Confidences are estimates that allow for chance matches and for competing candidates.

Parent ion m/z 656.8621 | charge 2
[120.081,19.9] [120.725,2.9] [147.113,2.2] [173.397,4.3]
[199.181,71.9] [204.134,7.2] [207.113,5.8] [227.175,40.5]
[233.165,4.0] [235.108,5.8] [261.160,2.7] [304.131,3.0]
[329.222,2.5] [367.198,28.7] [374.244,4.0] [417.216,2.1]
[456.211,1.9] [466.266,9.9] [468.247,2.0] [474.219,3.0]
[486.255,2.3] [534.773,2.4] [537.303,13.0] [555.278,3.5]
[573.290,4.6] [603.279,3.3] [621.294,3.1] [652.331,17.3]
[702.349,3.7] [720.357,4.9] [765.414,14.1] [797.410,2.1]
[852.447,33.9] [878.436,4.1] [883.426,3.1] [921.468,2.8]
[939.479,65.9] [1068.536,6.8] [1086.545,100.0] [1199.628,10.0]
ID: LLFSSLDAVYGK - 99%
PTMs: none
Theoretical neutral mass: 1311.7075 Da
Error: +1.7 ppm
Explained intensity: 89%
Backbone bonds with an ion: 11 of 11
Protein match: Alternative oxidase (FEAC_08720, A0A0D8FVW5)
Organism: Ferrimicrobium acidiphilum
Residues whose order the peaks leave open: none
Identified fragments: imm F (120.081) | y1 (147.113) | a2 (199.181) | y2 (204.134) | int(FS-28) (207.113) | b2 (227.175) | int(LF-28) (233.165) | int(FS) (235.108) | int(LF) (261.160) | y3 (367.198) | b3 (374.244) | y4 (466.266) | y10-18^2 (534.773) | y5 (537.303) | y6 (652.331) | y7 (765.414) | y8 (852.447) | y9-18 (921.468) | y9 (939.479) | y10-18 (1068.536) | y10 (1086.545) | y11 (1199.628)

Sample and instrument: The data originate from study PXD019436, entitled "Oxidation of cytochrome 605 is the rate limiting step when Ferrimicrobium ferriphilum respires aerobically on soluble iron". Organism(s): Ferrimicrobium acidiphilum DSM 19497. Protease: trypsin. MS/MS on Orbitrap Fusion, fragmentation by HCD.